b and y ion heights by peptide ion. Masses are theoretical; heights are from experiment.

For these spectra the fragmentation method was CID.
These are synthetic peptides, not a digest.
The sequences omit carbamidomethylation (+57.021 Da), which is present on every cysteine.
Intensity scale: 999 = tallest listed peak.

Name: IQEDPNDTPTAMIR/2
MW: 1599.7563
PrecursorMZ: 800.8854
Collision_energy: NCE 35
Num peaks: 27
242.150 110 b2
288.203 40 y2
371.193 90 b3
419.243 110 y3
486.219 280 b4
490.281 40 y4
558.279 120 y10++
583.272 10 b5
591.328 20 y5
615.793 40 y11++
680.314 60 y12++
688.381 579 y6
697.315 40 b6
744.343 170 y13++
789.429 260 y7
812.342 120 b7
904.456 50 y8
913.390 340 b8
1010.443 20 b9
1018.499 40 y9
1111.490 30 b10
1115.551 999 y10
1182.527 100 b11
1230.578 290 y11
1313.568 60 b12
1359.621 460 y12
1426.652 80 b13

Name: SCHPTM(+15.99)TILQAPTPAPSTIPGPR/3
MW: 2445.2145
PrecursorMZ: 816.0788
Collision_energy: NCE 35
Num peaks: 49
329.193 20 y3
385.129 20 b3
412.735 170 y8++
416.160 10 b7++
426.246 270 y4
448.253 20 y9++
472.702 20 b8++
482.182 40 b4
496.780 460 y10++
529.244 110 b9++
539.330 50 y5
547.304 60 y11++
583.229 40 b5
593.273 100 b10++
595.830 669 y12++
628.792 999 b11++
631.349 310 y13++
640.378 40 y6
677.318 90 b12++
695.378 120 y14++
727.842 939 b13++
730.265 50 b6
751.920 100 y15++
776.368 150 b14++
808.462 140 y16++
824.462 579 y8
831.312 30 b7
858.986 40 y17++
860.413 60 b16++
895.500 120 y9
903.929 30 b17++
944.396 110 b8
954.453 30 b18++
983.027 10 y19++
992.552 889 y10
1010.995 350 b19++
1031.554 50 y20++
1057.480 120 b9
1059.522 30 b20++
1088.032 20 b21++
1093.600 70 y11
1136.559 20 b22++
1185.539 220 b10
1190.653 959 y12
1256.576 819 b11
1261.690 100 y13
1353.629 10 b12
1454.677 140 b13
1622.766 20 b15

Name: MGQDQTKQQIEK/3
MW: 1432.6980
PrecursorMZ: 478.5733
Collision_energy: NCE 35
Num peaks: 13
189.069 20 b2
276.155 10 y2
387.229 10 y6++
432.155 20 b4
437.753 20 y7++
459.211 20 b8++
501.783 40 y8++
559.296 100 y9++
560.213 10 b5
623.325 140 y10++
644.304 30 b11++
645.357 30 y5
651.836 999 y11++

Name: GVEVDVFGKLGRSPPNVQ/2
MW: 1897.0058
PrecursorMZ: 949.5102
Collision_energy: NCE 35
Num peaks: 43
286.140 30 b3
360.188 10 y3
385.208 40 b4
457.241 100 y4
484.270 20 y9++
500.235 130 b5
548.317 30 y10++
551.301 20 b11++
554.293 709 y5
599.304 240 b6
629.351 60 b12++
641.325 250 y6
650.362 80 y12++
672.867 80 b13++
699.896 330 y13++
721.394 90 b14++
746.372 130 b7
757.410 110 y14++
769.920 110 b15++
797.426 300 y7
803.393 170 b8
806.944 260 y15++
826.941 509 b16++
854.448 999 y8
871.465 240 y16++
876.476 719 b17++
920.999 180 y17++
931.488 220 b9
967.532 669 y9
1044.572 470 b10
1095.627 250 y10
1101.594 150 b11
1152.648 589 y11
1257.695 699 b12
1299.717 699 y12
1344.727 659 b13
1398.785 190 y13
1441.780 100 b14
1513.812 110 y14
1538.833 70 b15
1612.881 10 y15
1652.875 70 b16
1751.944 30 b17

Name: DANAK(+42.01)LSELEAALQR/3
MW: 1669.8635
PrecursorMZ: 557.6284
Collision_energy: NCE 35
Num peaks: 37
175.119 130 y1
187.071 10 b2
244.153 30 y4++
271.632 20 b5++
279.672 30 y5++
301.114 20 b3
303.178 330 y2
328.174 20 b6++
344.193 70 y6++
372.151 50 b4
400.735 120 y7++
416.262 539 y3
436.211 30 b8++
465.256 20 y8++
487.299 470 y4
492.753 200 b9++
508.772 150 y9++
542.257 320 b5
565.314 30 y10++
592.793 579 b11++
628.312 999 b12++
650.367 80 y11++
655.341 250 b6
684.854 420 b13++
685.886 70 y12++
687.378 230 y6
742.373 60 b7
742.907 100 y13++
748.883 30 b14++
800.462 60 y7
871.416 160 b8
929.505 20 y8
984.500 50 b9
1016.537 10 y9
1113.542 60 b10
1184.579 20 b11
1255.616 60 b12

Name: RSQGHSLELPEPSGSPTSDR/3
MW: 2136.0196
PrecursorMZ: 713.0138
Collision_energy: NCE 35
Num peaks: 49
244.140 50 b2
283.643 20 b5++
288.143 20 y5++
290.146 10 y2
327.159 70 b6++
331.659 20 y6++
360.170 30 y7++
372.199 30 b3
383.701 50 b7++
403.686 10 y8++
429.220 30 b4
448.223 719 b8++
452.212 470 y9++
478.226 20 y4
504.765 999 b9++
516.733 20 y10++
553.291 140 b10++
565.260 699 y11++
566.279 170 b5
575.278 160 y5
617.812 809 b11++
621.802 220 y12++
653.311 70 b6
662.310 60 y6
666.339 60 b12++
686.323 80 y13++
719.332 70 y7
738.365 30 b14++
742.865 20 y14++
766.395 50 b7
781.882 70 b15++
786.381 30 y15++
806.364 80 y8
830.408 10 b16++
854.910 50 y16++
880.932 20 b17++
883.421 80 y17++
895.438 190 b8
903.417 999 y9
924.448 20 b18++
947.451 30 y18++
981.961 50 b19++
990.966 30 y19++
1008.522 819 b9
1032.459 70 y10
1129.512 669 y11
1234.617 130 b11
1242.596 50 y12
1371.639 10 y13

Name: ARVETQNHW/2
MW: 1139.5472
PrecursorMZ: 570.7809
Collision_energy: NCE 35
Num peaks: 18
205.097 40 y1
228.146 30 b2
292.632 10 y4++
327.214 10 b3
342.156 130 y2
343.185 70 b6++
400.206 90 b7++
407.678 70 y6++
456.199 270 y3
457.212 70 y7++
468.736 999 b8++
535.262 90 y8++
557.304 130 b5
685.305 250 y5
799.406 490 b7
814.348 20 y6
913.416 50 y7
936.465 230 b8

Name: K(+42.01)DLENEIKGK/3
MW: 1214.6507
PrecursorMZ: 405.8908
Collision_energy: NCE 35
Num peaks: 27
143.574 70 b2++
147.113 120 y1
200.116 20 b3++
204.134 150 y2
223.160 160 y4++
264.637 30 b4++
286.140 250 b2
287.682 40 y5++
321.658 70 b5++
332.229 200 y3
344.703 240 y6++
386.180 120 b6++
399.224 829 b3
442.722 30 b7++
445.313 400 y4
465.766 819 y8++
506.769 40 b8++
523.280 999 y9++
528.266 360 b4
535.280 90 b9++
574.356 90 y5
642.309 130 b5
688.399 100 y6
771.352 160 b6
817.441 40 y7
884.436 30 b7
930.525 10 y8

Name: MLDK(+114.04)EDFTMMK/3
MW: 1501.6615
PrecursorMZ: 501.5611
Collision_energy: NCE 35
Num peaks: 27
147.113 20 y1
245.132 180 b2
255.624 70 y4++
278.153 70 y2
301.652 20 b4++
329.159 70 y5++
360.159 60 b3
366.173 110 b5++
386.672 40 y6++
409.194 150 y3
423.687 290 b6++
451.193 30 y7++
510.241 250 y4
547.745 40 b8++
572.262 120 y8++
602.297 100 b4
613.265 70 b9++
629.776 999 y9++
657.310 240 y5
678.785 70 b10++
686.318 719 y10++
731.339 60 b5
772.337 180 y6
846.366 40 b6
901.379 50 y7
993.435 10 b7
1094.482 10 b8